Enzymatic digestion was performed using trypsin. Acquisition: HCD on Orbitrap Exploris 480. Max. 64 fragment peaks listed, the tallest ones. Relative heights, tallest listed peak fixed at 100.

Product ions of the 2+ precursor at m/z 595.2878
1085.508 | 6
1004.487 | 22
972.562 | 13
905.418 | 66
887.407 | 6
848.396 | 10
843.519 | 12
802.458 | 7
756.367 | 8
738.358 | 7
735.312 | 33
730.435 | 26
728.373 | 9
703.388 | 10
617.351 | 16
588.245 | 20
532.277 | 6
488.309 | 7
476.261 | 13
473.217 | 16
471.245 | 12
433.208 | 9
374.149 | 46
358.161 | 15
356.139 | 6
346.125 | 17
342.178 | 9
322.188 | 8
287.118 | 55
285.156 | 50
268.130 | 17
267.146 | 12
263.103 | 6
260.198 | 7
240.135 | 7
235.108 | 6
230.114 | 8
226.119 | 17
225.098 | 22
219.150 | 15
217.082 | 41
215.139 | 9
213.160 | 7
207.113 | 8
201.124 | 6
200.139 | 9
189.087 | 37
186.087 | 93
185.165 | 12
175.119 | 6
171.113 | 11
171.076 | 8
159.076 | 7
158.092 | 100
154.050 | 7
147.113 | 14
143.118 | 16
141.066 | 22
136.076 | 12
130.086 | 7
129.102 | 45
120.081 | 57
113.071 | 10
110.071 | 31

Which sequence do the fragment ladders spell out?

The precursor sits at m/z 595.2878 with charge 2+, so the neutral mass is 1188.561 Da.

y ions, from the C-terminus, starting at water plus a proton (19.018):
y2 287.118: +268.100 = a gap that may be H + M (this step gives no order)
y3 374.149: +87.031 = S
y4 473.217: +99.068 = V
y5 588.245: +115.028 = D
y6 735.312: +147.067 = F
y7 848.396: +113.084 = L/I
y8 905.418: +57.022 = G
y9 1004.487: +99.069 = V
Delta mass, final y ion to intact peptide (MH+): 185.08 = a gap that may be A + N, or G + Q (this step gives no order)

b ladder from the N-terminus, baseline proton = 1.007:
b2 186.087: +185.080 = a gap that may be A + N, or G + Q (this step gives no order)
b3 285.156: +99.069 = V
b4 342.178: +57.022 = G

Sequence with mass gaps: <gap 185.080>VGLFDVS<gap 268.100>. L = Leu or Ile.

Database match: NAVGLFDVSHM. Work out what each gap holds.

- NA: calculated 185.080, observed 185.080
- HM: calculated 268.099, observed 268.100
Total: 1188.560 Da calculated, 1188.561 Da from the precursor.

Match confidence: very strong, 99%
Annotated peaks:
* 110.071 = imm. H
* 120.081 = imm. F
* 143.118 = int AV-CO
* 158.092 = a(2)
* 171.113 = int AV
* 186.087 = b(2)
* 225.098 = int SH
* 235.108 = int FD-CO
* 263.103 = int FD
* 267.146 = b(3)-H2O
* 268.130 = b(3)-NH3
* 285.156 = b(3)
* 287.118 = y(2)
* 342.178 = b(4)
* 356.139 = y(3)-H2O
* 374.149 = y(3)
* 433.208 = int GLFD
* 473.217 = y(4)
* 588.245 = y(5)
* 735.312 = y(6)
* 848.396 = y(7)
* 887.407 = y(8)-H2O
* 905.418 = y(8)
* 1004.487 = y(9)